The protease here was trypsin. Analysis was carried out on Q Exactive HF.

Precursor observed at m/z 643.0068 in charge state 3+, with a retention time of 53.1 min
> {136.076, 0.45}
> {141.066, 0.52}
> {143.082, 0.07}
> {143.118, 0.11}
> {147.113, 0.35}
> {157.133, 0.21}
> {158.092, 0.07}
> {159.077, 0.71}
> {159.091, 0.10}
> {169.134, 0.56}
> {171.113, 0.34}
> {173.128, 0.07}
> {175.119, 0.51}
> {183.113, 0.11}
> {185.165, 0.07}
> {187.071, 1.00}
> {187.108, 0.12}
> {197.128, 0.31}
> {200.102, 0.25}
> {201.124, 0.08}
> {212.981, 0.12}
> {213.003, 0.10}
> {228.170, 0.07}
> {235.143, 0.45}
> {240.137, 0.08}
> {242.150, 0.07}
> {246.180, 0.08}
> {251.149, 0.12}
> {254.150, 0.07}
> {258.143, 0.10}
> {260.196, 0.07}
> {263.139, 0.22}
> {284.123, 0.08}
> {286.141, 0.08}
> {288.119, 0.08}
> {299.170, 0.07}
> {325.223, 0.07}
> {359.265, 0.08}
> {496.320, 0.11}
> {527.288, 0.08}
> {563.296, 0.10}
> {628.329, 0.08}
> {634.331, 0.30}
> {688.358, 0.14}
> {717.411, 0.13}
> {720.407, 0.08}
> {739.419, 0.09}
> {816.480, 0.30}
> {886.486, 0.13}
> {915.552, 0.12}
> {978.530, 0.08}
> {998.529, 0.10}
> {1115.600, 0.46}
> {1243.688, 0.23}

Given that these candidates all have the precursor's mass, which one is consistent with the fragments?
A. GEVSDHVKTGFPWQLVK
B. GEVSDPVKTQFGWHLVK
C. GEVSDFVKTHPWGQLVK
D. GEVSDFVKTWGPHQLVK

B fits best.

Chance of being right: 0.99
Annotation: 147.113 y1, 159.077 a2, 159.091 Imm-W, 187.071 b2, 228.170 y2-H2O, 246.180 y2, 258.143 a3, 286.141 b3, 325.223 internal-PVK, 359.265 y3, 496.320 y4, 720.407 y12 2+, 739.419 y6, 886.486 y7, 1115.600 y9, 1243.688 y10